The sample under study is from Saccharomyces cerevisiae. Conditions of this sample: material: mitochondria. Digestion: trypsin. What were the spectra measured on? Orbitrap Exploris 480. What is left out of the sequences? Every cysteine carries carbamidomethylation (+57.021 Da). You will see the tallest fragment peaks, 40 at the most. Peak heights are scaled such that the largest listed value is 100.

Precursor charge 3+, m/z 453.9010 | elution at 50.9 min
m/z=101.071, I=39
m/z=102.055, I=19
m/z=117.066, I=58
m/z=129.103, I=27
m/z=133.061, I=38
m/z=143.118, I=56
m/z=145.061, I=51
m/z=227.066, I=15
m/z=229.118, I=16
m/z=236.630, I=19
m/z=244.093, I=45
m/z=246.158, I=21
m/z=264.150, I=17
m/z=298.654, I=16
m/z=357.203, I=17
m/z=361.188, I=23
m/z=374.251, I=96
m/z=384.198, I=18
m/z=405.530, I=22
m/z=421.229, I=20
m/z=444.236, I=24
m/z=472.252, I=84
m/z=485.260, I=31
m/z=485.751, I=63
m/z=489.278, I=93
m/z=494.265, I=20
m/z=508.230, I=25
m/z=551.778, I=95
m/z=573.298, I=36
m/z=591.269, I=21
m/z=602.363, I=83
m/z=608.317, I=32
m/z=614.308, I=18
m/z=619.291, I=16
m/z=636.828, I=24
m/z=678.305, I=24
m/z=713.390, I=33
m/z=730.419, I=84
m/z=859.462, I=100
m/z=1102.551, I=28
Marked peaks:
374.251  y(3)
489.278  y(4)
602.363  y(5)
730.419  y(6)
859.462  y(7)
494.265  y(8)++
1102.551  y(9)
551.778  y(9)++
608.317  y(10)++
636.828  y(11)++
145.061  b(2)
129.103  y(1)-H2O
472.252  y(4)-NH3
236.630  y(4)-NH3++
713.390  y(6)-NH3
357.203  y(6)-NH3++
421.229  y(7)-H2O++
485.260  y(8)-H2O++
485.751  y(8)-NH3++
117.066  a(2)
229.118  int LD
244.093  int DQ
101.071  Q immonium
102.055  E immonium
Proposed peptide: SGLDQEQLDARK
Match probability: 99%
Close rivals: none
Modifications: none | Matched intensity: 75% | Source protein: Heme A synthase COX15 (COX15, P40086) | Location: 221-232 | Stretches of unproven order: A10-K12